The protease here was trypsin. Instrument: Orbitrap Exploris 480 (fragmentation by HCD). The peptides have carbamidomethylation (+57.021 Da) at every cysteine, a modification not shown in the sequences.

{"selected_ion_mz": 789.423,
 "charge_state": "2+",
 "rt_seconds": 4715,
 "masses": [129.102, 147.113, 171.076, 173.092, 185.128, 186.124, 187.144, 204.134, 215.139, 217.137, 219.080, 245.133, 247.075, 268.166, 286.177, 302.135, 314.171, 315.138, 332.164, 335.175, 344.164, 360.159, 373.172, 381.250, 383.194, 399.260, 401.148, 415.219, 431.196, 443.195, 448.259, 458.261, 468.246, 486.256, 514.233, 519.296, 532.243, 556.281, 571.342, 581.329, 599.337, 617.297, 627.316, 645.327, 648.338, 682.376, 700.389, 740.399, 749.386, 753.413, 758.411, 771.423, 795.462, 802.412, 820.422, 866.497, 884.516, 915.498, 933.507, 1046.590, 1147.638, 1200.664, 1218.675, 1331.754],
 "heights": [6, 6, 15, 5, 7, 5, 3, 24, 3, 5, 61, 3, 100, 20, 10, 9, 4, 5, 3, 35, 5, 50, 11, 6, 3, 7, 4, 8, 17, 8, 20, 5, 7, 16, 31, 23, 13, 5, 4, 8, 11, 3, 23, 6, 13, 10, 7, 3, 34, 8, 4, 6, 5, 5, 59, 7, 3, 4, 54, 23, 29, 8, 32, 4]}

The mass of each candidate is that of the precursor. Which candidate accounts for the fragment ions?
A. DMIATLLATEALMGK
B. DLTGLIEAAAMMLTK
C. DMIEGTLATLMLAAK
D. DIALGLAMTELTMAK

A (DMIATLLATEALMGK).

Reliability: 90%
Peak labels:
247.075,b2
219.080,a2
820.422,y8
933.507,y9
360.159,b3
335.175,y3
749.386,y7
1218.675,y12
514.233,b5-H2O
1147.638,y11
204.134,y2
627.316,b6-H2O
1046.590,y10
519.296,y5
268.166,internal IAT-H2O
448.259,y4
431.196,b4
648.338,y6
532.243,b5
373.172,internal ATEA
286.177,internal IAT
302.135,internal ATE
1200.664,y12-H2O
415.219,internal LATE
185.128,internal IA
399.260,internal IATL
645.327,b6
129.102,y1-H2O
147.113,y1
217.137,internal MI-CO
173.092,internal AT
186.124,y2-H2O
802.412,y8-H2O
314.171,internal EAL
915.498,y9-H2O
1331.754,y13
758.411,b7
187.144,internal TL-CO
740.399,b7-H2O
332.164,a3
245.133,internal MI
215.139,internal TL